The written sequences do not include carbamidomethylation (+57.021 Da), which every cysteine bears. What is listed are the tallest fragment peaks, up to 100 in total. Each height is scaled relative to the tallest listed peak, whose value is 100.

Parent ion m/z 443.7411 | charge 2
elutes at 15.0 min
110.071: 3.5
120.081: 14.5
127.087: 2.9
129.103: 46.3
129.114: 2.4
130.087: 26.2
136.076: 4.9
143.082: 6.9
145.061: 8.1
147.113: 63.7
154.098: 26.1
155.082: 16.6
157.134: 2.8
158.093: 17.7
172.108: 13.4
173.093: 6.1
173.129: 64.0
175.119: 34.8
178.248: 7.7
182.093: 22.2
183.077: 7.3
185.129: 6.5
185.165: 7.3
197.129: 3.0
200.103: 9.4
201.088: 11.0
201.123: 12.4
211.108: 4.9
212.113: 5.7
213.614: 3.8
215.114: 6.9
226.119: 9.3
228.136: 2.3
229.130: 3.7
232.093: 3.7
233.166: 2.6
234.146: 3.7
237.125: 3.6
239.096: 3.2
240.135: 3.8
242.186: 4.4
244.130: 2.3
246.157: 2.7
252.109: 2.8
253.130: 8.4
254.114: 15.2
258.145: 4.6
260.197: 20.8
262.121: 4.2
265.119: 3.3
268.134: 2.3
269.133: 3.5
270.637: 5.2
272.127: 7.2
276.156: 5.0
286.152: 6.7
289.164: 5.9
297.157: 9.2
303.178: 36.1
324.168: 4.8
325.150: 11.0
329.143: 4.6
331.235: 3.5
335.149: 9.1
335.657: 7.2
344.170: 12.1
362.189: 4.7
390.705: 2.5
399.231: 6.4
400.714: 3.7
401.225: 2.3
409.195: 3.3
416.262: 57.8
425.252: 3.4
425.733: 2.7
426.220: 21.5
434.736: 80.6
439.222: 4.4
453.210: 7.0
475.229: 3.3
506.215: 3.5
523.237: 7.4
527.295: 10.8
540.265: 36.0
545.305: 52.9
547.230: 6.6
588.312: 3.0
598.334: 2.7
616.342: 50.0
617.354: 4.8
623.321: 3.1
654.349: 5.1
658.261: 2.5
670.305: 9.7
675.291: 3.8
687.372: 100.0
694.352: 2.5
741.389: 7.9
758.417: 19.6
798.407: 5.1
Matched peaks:
434.74 p-H2O^2+
416.26 y4
545.31 y5
616.34 y6
303.18 y3
175.12 y1
182.09 b2-H2O
758.42 y8
158.09 y1-NH3
254.11 b3-NH3
172.11 a2
201.09 AE internal
325.15 b4-NH3
527.30 y5-H2O
200.10 b2
253.13 b3-H2O
741.39 y8-NH3
183.08 b2-NH3
272.13 AAE internal
453.21 b5-H2O
143.08 AA internal
286.15 y3-NH3
399.23 y4-NH3
173.09 AE-CO internal
324.17 b4-H2O
229.13 y2-NH3
623.32 b7-H2O
246.16 y2
598.33 y6-H2O
694.35 b8-H2O
129.11 imm. R
Proposed peptides:
  QAAAELGAR [99%]
Modified residues: none | Molecular formula: C36H63N13O13 | Monoisotopic mass: 885.4668 Da | Explained intensity: 42% | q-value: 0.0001 | Stretches of unproven order: none

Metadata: Biological source: Moorella thermoacetica ATCC 39073. Experimental condition: strain: ATCC 39073. The proteins underwent trypsin digestion. Spectra were acquired by HCD fragmentation; the instrument was Orbitrap Fusion Lumos.